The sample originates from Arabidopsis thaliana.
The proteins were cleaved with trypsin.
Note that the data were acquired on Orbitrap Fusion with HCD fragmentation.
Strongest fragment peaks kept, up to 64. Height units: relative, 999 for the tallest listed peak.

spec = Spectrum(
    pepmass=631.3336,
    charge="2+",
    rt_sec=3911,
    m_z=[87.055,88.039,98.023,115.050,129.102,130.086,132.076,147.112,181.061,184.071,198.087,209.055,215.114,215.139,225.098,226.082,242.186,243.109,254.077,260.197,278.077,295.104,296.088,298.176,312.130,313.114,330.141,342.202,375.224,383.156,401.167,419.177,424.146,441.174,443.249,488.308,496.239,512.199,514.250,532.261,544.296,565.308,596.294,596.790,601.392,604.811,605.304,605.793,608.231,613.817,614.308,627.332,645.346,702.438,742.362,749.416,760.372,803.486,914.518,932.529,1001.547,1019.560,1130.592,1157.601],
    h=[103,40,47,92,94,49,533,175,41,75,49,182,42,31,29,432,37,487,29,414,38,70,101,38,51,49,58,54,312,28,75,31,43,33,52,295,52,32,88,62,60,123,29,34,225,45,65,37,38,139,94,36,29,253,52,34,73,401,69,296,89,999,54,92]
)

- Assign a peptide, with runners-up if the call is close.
  NQSETTLLDLK
Estimated confidence: secure, 99%

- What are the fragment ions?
  1019.56 y9, 243.11 b2, 226.08 b2-NH3, 260.20 y2, 803.49 y7, 375.22 y3, 932.53 y8, 488.31 y4, 702.44 y6, 601.39 y5, 147.11 y1, 565.31 y10-H2O 2+, 87.06 a1, 129.10 y1-H2O, 1001.55 y9-H2O, 914.52 y8-H2O, 330.14 b3, 342.20 internal-LLD, 1130.59 y10-NH3, 443.25 internal-TLLD, 312.13 b3-H2O, 130.09 y1-NH3, 313.11 b3-NH3, 215.11 a2, 88.04 Imm-D, 242.19 y2-H2O, 441.17 b4-H2O, 215.14 internal-TL, 419.18 internal-SETT, 225.10 b2-H2O